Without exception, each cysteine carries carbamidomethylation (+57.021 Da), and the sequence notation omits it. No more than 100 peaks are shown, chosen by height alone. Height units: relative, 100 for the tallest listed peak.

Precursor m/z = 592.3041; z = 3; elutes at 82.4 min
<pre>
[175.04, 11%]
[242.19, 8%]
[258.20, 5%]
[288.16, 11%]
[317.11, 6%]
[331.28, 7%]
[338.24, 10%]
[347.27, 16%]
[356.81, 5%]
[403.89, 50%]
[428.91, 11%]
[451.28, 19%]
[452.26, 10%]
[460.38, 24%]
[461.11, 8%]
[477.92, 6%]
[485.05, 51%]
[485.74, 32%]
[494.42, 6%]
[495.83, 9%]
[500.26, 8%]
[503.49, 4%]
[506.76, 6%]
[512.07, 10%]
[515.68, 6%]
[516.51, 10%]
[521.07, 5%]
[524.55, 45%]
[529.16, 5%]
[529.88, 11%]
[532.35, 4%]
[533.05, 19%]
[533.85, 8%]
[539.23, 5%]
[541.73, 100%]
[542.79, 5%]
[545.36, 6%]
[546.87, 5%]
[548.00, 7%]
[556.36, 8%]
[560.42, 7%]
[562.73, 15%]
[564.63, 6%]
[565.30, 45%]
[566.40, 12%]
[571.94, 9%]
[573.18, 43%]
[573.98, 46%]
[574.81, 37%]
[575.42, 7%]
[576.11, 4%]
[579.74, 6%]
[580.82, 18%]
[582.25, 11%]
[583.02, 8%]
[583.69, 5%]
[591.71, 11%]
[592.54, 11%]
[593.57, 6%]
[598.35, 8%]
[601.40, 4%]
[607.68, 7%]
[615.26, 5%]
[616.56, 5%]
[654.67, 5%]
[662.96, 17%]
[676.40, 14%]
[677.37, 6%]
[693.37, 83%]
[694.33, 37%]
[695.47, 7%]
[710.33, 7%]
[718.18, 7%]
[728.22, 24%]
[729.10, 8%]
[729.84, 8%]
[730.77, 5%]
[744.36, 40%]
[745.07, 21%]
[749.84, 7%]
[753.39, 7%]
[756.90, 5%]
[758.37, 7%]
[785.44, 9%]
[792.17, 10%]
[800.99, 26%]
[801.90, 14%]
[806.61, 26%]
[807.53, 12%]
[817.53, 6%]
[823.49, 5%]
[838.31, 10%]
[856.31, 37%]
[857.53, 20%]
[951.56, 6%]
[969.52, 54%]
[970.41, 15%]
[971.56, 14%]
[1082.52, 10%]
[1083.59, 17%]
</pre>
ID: AGDGNEAIGALIQNYIR [confident, 99%]
Modifications: none; Elemental formula: C76H123N23O26; Monoisotopic mass: 1773.9010 Da; Precursor error: -5.9 ppm; Backbone bonds with an ion: 11 of 16; Taxon: Mus musculus; Observed mass: 1773.890 Da; Order taken from the database: A1-E6
Fragment matches: y1 175.04; y2 288.16; y5 2+ 347.27; y6 2+ 403.89; b10 2+ 428.91; y3 451.28; y7 2+ 460.38; b11 2+ 485.05; y8 2+ 495.83; y9 2+ 524.55; b12 2+ 541.73; y4 565.30; y4 isotope 566.40; y10 2+ 580.82; b7 615.26; y11 2+ 616.56; b14 2+ 662.96; y5 693.37; y5 isotope 694.33; b8-H2O 710.33; b15 2+ 744.36; b9 785.44; b16 2+ 800.99; b10 856.31; b11 969.52; b11 isotope 970.41; b12 1082.52

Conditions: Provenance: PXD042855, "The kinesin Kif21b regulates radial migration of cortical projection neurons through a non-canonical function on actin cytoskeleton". The sample is from Mus musculus. The study examines how the kinesin Kif21b controls radial migration of cortical projection neurons, including a role on the actin cytoskeleton. Kif21b was immunoprecipitated from embryonic day 18 mouse cortex, alongside control IgG, to identify interacting proteins by LC-MS/MS. Runs fall into two acquisition batches. Experimental condition: material: brain cortex; time: embryonic day 18. The peptides result from digestion with trypsin. The instrument was Orbitrap Exploris 480, and the fragmentation method was CID. Low-resolution MS/MS; allow 0.5 m/z on fragment masses.